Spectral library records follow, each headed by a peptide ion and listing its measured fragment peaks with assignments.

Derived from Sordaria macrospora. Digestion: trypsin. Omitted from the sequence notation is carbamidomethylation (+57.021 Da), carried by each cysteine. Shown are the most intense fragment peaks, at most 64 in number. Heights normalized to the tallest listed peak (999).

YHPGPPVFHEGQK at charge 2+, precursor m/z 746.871
110.069	94	imm H
126.442	12	?
129.102	44	y1-H2O+
130.065	11	?
130.086	20	y1-NH3+
136.076	16	imm Y
147.113	49	y1+
155.081	42	PG internal
159.092	29	?
166.061	176	?
218.150	40	?
228.112	58	?
235.118	24	HP internal
263.114	12	?
273.134	234	a2+
284.102	300	?
301.129	999	b2+
332.191	41	y3+
404.229	15	?
448.255	15	PGPPV internal
455.204	10	b4+
461.233	24	y4+
519.772	38	y9++
520.271	80	?
595.323	13	PGPPVF internal
596.808	29	y11++
597.308	111	?
598.293	67	y5+
656.837	16	?
707.337	10	?
715.359	125	?
732.377	46	?
732.540	11	?
765.375	11	?
861.417	79	?
911.434	10	?
918.429	13	?
919.444	10	?
924.467	16	y8-NH3+
941.478	40	y8+
942.491	59	?
1021.514	13	y9-NH3+
1026.497	17	?
1038.534	126	y9+
1039.537	132	y9+ isotope
1046.498	41	?
1047.501	41	?
1064.514	13	?
1065.515	58	?
1090.482	36	?
1095.554	27	y10+
1096.557	91	?
1174.569	13	?
1175.601	84	?
1176.577	12	?
1192.613	294	y11+
1193.610	928	?
1212.596	13	?
1276.560	16	?
1283.640	14	?
1347.602	12	?
Certainty: 99%

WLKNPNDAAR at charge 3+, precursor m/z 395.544
84.044	41	?
84.081	468	imm K-NH3
86.097	710	imm L/I
87.013	40	?
87.055	64	imm N
88.039	57	imm D
110.071	854	?
120.081	46	?
126.414	37	?
126.431	50	?
129.102	999	?
130.065	152	?
132.080	331	?
136.075	271	?
141.102	37	?
147.112	63	?
157.133	56	?
158.059	42	?
158.092	55	y1-NH3+
159.091	556	imm W
170.060	859	?
175.119	389	y1+
185.128	57	?
198.493	62	?
200.143	52	?
217.082	47	?
220.936	44	?
225.097	49	?
226.117	48	?
242.187	110	?
243.144	82	?
246.156	133	y2+
255.147	110	?
270.192	53	?
271.140	65	?
272.174	99	a2+
283.147	41	?
286.247	37	?
303.761	42	?
312.176	100	?
316.392	44	?
317.191	334	y3+
322.161	155	y6++
327.212	67	?
356.230	83	LKN internal
411.239	92	b3-NH3+
432.217	403	y4+
451.260	80	?
453.208	91	?
462.284	70	?
482.216	367	?
515.219	71	?
525.282	190	b4-NH3+
529.234	51	y5-NH3+
542.307	134	b4+
546.257	63	y5+
546.341	66	?
547.333	67	?
566.292	215	?
619.274	218	?
643.318	803	y6+
732.360	57	?
757.359	502	y7+
1092.396	76	?
Certainty: 99%

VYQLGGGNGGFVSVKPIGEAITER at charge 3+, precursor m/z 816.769
175.116	39	y1+
181.097	22	?
197.128	30	?
214.154	45	QL-CO internal
225.123	10	?
235.144	261	a2+
242.150	33	QL internal
244.166	53	?
263.139	147	b2+
292.129	144	YQ internal
299.171	11	QLG internal
327.146	13	?
363.200	14	a3+
391.197	329	b3+
396.186	10	?
405.210	42	y3+
504.282	23	b4+
530.200	21	?
589.333	71	y5+
601.272	14	?
607.240	13	?
624.266	10	?
629.273	28	?
643.297	14	?
702.396	30	?
715.327	14	?
716.309	15	?
723.726	47	?
741.354	11	?
771.338	18	?
775.401	75	y7+
776.392	28	?
814.379	15	?
912.440	12	?
916.490	42	?
927.469	11	?
945.474	11	?
964.995	16	?
985.531	852	y9+
987.524	10	?
1021.040	14	y21-NH3++
1070.509	22	?
1085.071	33	y22-NH3++
1085.557	74	?
1094.069	47	?
1102.500	11	?
1113.624	298	y10+
1129.602	12	?
1212.676	78	y11+
1217.578	15	?
1299.716	314	y12+
1345.606	17	?
1398.789	72	y13+
1602.862	29	y15+
1603.922	12	?
1659.891	85	y16+
1773.925	79	y17+
1887.986	210	y19+
1945.013	999	y20+
2058.086	507	y21+
Certainty: 99%

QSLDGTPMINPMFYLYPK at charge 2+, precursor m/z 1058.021
147.110	43	y1+
198.088	66	b2-H2O+
201.105	38	?
216.097	104	b2+
226.155	43	y2-H2O+
244.166	273	y2+
256.093	51	DGT-H2O internal
266.149	47	?
274.104	36	DGT internal
294.144	52	?
311.171	52	b3-H2O+
312.154	51	b3-NH3+
329.182	74	b3+
376.167	52	PMF internal
407.229	107	y3+
426.197	94	b4-H2O+
427.183	47	b4-NH3+
438.197	32	?
456.220	131	?
457.188	102	?
471.183	23	?
483.219	24	b5-H2O+
484.201	22	b5-NH3+
490.209	48	NPMF internal
521.231	26	?
539.239	124	?
549.230	47	?
566.258	103	?
567.240	90	?
584.268	120	b6-H2O+
585.249	58	b6-NH3+
602.275	40	b6+
652.313	77	PMFYL internal
653.274	46	?
683.377	130	y5+
749.332	35	?
757.375	34	y12++
766.358	101	?
812.353	22	b8-H2O+
815.381	117	PMFYLY internal
830.437	64	y6+
831.382	66	?
912.392	52	?
925.425	27	?
929.423	77	?
944.944	35	?
994.449	107	?
1022.457	22	?
1039.479	61	b10-H2O+
1049.009	38	parent-H2O++
1107.535	140	?
1172.578	243	y9+
1173.556	27	?
1242.611	41	?
1270.599	142	?
1285.663	134	y10+
1416.677	44	?
1513.758	999	y12+
1614.796	59	y13+
1671.825	109	y14+
1672.792	24	?
1690.774	31	b15-H2O+
1786.828	55	y15+
1852.807	32	?
Certainty: 99%

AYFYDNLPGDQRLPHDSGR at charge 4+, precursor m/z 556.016
175.119	37	y1+
185.057	13	?
200.139	50	?
207.113	700	a2+
230.077	153	DN internal
233.092	12	?
235.107	209	b2+
251.102	16	YD-CO internal
270.109	13	PGD internal
279.097	75	YD internal
283.144	360	YF-CO internal
298.138	10	?
301.783	12	?
311.139	71	YF internal
319.172	392	y3+
343.161	37	DNL internal
348.117	11	?
351.205	12	?
379.204	11	?
382.175	34	b3+
393.141	141	YDN internal
426.166	54	FYD internal
434.198	39	y4+
445.558	11	y12+++
461.202	23	?
478.230	34	?
495.189	35	?
533.783	40	?
540.204	30	FYDN internal
554.263	17	?
608.272	35	?
625.288	12	?
626.306	11	?
636.263	14	?
650.321	13	?
653.290	31	?
659.819	21	?
667.358	12	?
668.330	144	?
669.316	30	?
747.385	48	?
748.401	13	?
839.408	41	?
1016.490	179	?
1065.554	334	y9+
1178.571	11	?
1237.605	104	y11+
1317.628	57	y12-NH3+
1334.649	999	y12+
1358.649	15	?
1359.625	14	?
1447.729	67	y13+
1561.783	247	y14+
1676.806	169	y15+
1695.837	11	?
1717.535	10	?
1839.861	77	y16+
Certainty: 99%